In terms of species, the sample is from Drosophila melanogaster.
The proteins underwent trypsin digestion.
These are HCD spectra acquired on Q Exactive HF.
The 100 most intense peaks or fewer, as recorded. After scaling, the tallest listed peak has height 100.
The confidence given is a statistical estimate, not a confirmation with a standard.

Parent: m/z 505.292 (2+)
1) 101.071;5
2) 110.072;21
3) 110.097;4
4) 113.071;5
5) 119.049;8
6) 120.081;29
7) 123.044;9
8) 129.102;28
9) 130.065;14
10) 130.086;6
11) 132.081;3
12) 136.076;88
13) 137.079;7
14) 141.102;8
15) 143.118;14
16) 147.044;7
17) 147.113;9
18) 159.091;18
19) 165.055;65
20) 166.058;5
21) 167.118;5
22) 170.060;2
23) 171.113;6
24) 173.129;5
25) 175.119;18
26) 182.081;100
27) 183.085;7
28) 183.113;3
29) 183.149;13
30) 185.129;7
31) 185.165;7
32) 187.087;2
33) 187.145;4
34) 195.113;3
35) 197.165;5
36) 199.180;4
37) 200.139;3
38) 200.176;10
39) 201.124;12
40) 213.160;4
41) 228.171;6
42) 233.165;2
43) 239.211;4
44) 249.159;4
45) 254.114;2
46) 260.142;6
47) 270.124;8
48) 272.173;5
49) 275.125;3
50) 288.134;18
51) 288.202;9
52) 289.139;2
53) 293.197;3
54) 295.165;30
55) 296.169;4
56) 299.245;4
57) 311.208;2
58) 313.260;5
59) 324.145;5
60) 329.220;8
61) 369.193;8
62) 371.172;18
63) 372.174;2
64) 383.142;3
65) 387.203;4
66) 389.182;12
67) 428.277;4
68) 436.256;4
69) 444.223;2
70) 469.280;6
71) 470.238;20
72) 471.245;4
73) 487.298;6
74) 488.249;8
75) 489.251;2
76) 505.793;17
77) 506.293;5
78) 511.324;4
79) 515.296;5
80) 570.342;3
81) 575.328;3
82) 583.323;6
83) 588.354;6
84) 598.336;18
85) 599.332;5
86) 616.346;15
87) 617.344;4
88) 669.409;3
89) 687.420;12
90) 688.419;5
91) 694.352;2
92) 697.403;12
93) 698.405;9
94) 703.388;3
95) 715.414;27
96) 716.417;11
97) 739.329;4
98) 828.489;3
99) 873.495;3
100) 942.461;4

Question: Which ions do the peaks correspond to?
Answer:
mz,ion
136.076,Imm-Y
137.079,Imm-Y iso1
159.091,Imm-W
182.081,y1+
183.085,y1+ iso1
200.176,a2+
228.171,b2+
295.165,y2+
296.169,y2+ iso1
311.208,b3-H2O+
329.220,b3+
369.193,internal VTW-H2O
371.172,internal TWT-H2O
372.174,internal TWT-H2O iso1
387.203,internal VTW
389.182,internal TWT
488.249,internal VTWT
489.251,internal VTWT iso1
515.296,b4+
588.354,a5+
598.336,b5-H2O+
616.346,b5+
617.344,b5+ iso1
687.420,a6+
688.419,a6+ iso1
697.403,b6-H2O+
698.405,b6-H2O+ iso1
715.414,b6+
716.417,b6+ iso1

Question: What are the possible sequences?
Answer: KVTWTVLY (near certain)

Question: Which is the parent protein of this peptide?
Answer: Large ribosomal subunit protein eL24 (RpL24, Q9VJY6), residues 48 to 55.